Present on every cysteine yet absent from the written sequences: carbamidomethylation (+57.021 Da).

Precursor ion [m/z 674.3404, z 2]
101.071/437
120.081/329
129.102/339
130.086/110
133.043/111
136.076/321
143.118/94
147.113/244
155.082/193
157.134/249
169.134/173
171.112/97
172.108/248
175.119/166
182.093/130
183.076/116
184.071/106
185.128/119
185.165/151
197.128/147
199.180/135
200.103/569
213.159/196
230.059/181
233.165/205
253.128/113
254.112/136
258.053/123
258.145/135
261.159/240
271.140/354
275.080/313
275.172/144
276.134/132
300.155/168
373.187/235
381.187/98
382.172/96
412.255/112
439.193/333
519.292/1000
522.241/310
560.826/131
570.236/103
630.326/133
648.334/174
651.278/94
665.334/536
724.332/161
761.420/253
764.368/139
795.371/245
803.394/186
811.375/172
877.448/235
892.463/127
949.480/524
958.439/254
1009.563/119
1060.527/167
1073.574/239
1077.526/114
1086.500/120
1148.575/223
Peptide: QAAQGMLEPFQK, 99%
Modified residues: none
Elemental formula: C59H94N16O18S
Theoretical neutral mass: 1346.6653 Da
Explained intensity: 55%
Neutral mass: 1346.666 Da
Specificity: one end was not made by the enzyme
Fragment assignments:
| m/z | ion |
|---|---|
| 519.29 | y4 |
| 200.10 | b2 |
| 665.33 | p-H2O++ |
| 949.48 | y8 |
| 101.07 | a1 |
| 271.14 | b3 |
| 129.10 | y1-H2O |
| 439.19 | b5-NH3 |
| 120.08 | imm F |
| 761.42 | y6 |
| 172.11 | a2 |
| 147.11 | y1 |
| 373.19 | int. PFQ |
| 1148.58 | y10 |
| 648.33 | y5 |
| 811.38 | b8-H2O |
| 275.17 | y2 |
| 254.11 | b3-NH3 |
| 258.15 | y2-NH3 |
| 630.33 | y5-H2O |
| 276.13 | int. FQ |
| 182.09 | b2-H2O |
| 892.46 | y7 |
| 183.08 | b2-NH3 |
| 253.13 | b3-H2O |
| 130.09 | y1-NH3 |
| 570.24 | b6-NH3 |
| 381.19 | b4-H2O |
| 382.17 | b4-NH3 |

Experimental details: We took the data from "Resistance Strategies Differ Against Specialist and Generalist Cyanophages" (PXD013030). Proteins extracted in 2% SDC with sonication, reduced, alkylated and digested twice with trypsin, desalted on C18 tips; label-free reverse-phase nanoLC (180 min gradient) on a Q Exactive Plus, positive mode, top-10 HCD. Conditions of this sample: organism: Synechococcus; treatment: cyanophage infection. Enzyme used for proteolysis: trypsin. For these spectra the fragmentation method was HCD.